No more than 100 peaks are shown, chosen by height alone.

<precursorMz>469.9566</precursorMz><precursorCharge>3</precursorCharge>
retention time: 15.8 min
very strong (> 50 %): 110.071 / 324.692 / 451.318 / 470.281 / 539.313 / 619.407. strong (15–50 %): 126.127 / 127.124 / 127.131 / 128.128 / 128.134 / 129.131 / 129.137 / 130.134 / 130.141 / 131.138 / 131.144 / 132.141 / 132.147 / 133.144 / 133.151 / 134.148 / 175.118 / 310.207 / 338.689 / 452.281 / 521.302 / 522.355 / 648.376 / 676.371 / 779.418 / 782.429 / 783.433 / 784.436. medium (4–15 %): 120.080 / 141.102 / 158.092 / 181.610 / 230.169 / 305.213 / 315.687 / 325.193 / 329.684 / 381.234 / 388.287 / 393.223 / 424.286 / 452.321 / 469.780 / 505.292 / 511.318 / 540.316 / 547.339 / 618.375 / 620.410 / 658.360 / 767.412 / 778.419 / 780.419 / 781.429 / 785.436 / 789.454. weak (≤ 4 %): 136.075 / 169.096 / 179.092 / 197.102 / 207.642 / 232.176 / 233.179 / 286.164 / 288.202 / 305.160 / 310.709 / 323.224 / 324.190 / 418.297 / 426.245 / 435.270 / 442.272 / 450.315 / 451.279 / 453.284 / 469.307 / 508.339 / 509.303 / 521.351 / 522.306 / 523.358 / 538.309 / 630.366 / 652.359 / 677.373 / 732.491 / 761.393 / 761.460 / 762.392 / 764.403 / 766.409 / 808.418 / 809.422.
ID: (tmtpro)-FSHLPAK(tmtpro) (tentative); alternatively (tmtpro)-FSHIPAK(tmtpro) (tentative)
These differ only by I and L, which have the same mass.
Observed mass: 1406.848 Da
Marked peaks under the best match: 539.313 b2, 619.407 y3, 110.071 immonium H, 451.318 y1, 522.355 y2, 676.371 b3, 452.281 b1, 338.689 b3++, 128.128 reporter ion, 310.207 y3++, 133.144 reporter ion, 132.141 reporter ion, 127.131 reporter ion, 521.302 b2-H2O, 130.141 reporter ion, 648.376 a3, 131.144 reporter ion, 127.124 reporter ion, 129.137 reporter ion, 134.148 reporter ion, 133.151 reporter ion, 126.127 reporter ion, 130.134 reporter ion, 129.131 reporter ion, 132.147 reporter ion, 128.134 reporter ion, 131.138 reporter ion, 305.213 cleaved tag, 329.684 b3-H2O++, 658.360 b3-H2O, 540.316 b2 iso1, 511.318 a2, 424.286 a1, 141.102 internal PA-CO, 120.080 immonium F, 620.410 y3 iso1, 789.454 b4, 452.321 y1 iso1, 169.096 internal PA, 523.358 y2 iso1, 453.284 b1 iso1, 761.460 a4, 677.373 b3 iso1, 732.491 y4, 522.306 b2-H2O iso1, 310.709 y3++ iso1

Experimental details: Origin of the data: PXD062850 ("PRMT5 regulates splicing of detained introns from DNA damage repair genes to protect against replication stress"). The sample derives from Homo sapiens. Cleaved with trypsin. These are HCD spectra acquired on Orbitrap Eclipse.